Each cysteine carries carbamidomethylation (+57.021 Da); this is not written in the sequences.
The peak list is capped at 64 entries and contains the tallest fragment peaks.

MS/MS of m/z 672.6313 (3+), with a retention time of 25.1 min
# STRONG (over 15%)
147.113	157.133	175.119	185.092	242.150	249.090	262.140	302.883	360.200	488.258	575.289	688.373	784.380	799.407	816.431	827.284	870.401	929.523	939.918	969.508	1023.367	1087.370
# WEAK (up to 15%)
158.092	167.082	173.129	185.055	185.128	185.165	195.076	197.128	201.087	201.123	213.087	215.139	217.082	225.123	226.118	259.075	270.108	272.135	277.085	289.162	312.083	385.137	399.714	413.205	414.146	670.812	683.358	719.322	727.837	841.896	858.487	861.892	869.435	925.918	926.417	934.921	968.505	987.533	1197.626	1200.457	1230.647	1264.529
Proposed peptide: M[Oxidation]EGDLNEMEIQLSQANR and a sodium ion in place of a proton (+21.982 Da), position not fixed by the fragments
Assignment confidence: highly likely, 90%
Neutral mass: 2014.872 Da
Fragment matches:
y1-NH3: 158.092
internal LS-CO: 173.129
y1: 175.119
internal LS: 201.123
b2-CH4SO: 213.087
internal IQ: 242.150
a2: 249.090
b2-H2O: 259.075
b3-CH4SO: 270.108
y2-NH3: 272.135
b2: 277.085
y2: 289.162
y3: 360.200
b4-CH4SO: 385.137
y7-H2O++: 399.714
y4: 488.258
y5: 575.289
y11++: 670.812
y6: 688.373
y12-NH3++: 719.322
y12++: 727.837
y13++: 784.380
y7-NH3: 799.407
y7: 816.431
b7: 827.284
y14++: 841.896
y15-NH3++: 861.892
y15++: 870.401
y16-H2O++: 925.918
y16-NH3++: 926.417
y8: 929.523
y16++: 934.921
b9-CH4SO: 1023.367
b9: 1087.370
b10: 1200.457

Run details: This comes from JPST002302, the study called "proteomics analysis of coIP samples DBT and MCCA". Sample from Mus musculus. Co-immunoprecipitation proteomics from mouse hearts to examine interaction partners of BCKDH complex component DBT and of MCCA in wild type versus mitolnc-deficient mice. Specific antibody pull-downs are compared with IgG control pull-downs, with three biological replicates per group, each analysed as several runs. The sample: genotype: wild type; treatment: IgG control pull-down. Proteolysis was carried out with trypsin. Spectra were recorded on Q Exactive using HCD fragmentation.